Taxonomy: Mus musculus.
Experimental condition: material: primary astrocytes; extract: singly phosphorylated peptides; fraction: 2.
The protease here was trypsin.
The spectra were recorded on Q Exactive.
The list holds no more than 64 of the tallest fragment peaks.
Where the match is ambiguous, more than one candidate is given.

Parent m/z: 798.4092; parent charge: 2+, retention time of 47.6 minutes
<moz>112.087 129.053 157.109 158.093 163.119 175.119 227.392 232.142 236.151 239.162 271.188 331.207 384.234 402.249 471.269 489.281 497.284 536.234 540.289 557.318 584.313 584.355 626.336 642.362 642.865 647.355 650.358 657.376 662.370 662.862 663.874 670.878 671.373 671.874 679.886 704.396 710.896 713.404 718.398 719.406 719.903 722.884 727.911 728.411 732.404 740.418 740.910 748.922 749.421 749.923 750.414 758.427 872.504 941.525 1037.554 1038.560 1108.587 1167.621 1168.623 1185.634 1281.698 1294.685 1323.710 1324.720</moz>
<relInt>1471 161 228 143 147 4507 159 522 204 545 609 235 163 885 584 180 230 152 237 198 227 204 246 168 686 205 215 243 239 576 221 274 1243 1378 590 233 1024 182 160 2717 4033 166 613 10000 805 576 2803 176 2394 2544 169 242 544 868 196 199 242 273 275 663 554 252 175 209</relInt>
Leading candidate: (itraq4)-SVASLNRS(ph)PERR
Conf.: 99%
Calculated monoisotopic mass: 1594.8063 Da
Error: -1.5 ppm
Backbone bonds with an ion: 7 of 11
Precursor neutral mass: 1594.804 Da
Annotated peaks: 175.119 (y1), 557.318 (y4), 232.142 (b1), 331.207 (b2), 402.249 (b3), 489.281 (b4), 872.504 (b7), 157.109 (y1-H2O), 158.093 (y1-NH3), 540.289 (y4-NH3), 626.336 (y5-H3PO4), 384.234 (b3-H2O), 471.269 (b4-H2O), 584.355 (b5-H2O), 941.525 (b8-H3PO4), 1167.621 (b10-H3PO4), 584.313 (b10-H3PO4(2+)), 662.370 (b11-H3PO4(2+)), 749.421 (precursor-H3PO4(2+)), 112.087 (imm(R-NH3)), 749.923 (precursor-H3PO4(2+)+i), 1168.623 (b10-H3PO4+i)